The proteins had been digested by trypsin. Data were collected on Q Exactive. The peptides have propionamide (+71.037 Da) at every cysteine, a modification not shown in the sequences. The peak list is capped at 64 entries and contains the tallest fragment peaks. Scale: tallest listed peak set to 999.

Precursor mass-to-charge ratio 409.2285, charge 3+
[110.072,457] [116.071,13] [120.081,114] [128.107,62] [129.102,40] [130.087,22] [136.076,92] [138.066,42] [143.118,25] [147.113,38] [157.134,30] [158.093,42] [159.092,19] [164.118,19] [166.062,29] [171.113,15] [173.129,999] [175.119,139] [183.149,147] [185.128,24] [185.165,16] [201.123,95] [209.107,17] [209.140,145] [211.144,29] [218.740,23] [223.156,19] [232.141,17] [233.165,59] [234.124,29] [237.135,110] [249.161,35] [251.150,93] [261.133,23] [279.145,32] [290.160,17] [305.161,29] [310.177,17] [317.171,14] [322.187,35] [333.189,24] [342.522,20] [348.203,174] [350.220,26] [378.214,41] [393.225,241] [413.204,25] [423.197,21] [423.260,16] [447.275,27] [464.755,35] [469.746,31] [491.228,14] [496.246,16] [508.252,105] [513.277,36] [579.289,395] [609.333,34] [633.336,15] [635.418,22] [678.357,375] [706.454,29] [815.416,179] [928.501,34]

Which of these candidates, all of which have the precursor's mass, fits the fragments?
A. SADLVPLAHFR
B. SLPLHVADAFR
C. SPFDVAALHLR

Candidate B. Matched fragment ions of the b and y series: 2 for A, 11 for B and 2 for C.

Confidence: confident
Peak labels:
* 175.119 = y1
* 322.187 = y2
* 393.225 = y3
* 508.252 = y4
* 579.289 = y5
* 678.357 = y6
* 815.416 = y7
* 928.501 = y8
* 464.755 = y8^2
* 513.277 = y9^2
* 342.522 = y9^3
* 201.123 = b2
* 158.093 = y1-NH3
* 305.161 = y2-NH3
* 491.228 = y4-NH3
* 173.129 = a2
* 143.118 = internal VA-CO
* 171.113 = internal VA
* 183.149 = internal LP-CO
* 209.140 = internal HV-CO
* 211.144 = internal LP
* 223.156 = internal LH-CO
* 237.135 = internal HV
* 251.150 = internal LH
* 348.203 = internal PLH
* 350.220 = internal LHV
* 423.197 = internal HVAD
* 447.275 = internal PLHV
* 633.336 = internal PLHVAD
* 110.072 = immonium H
* 120.081 = immonium F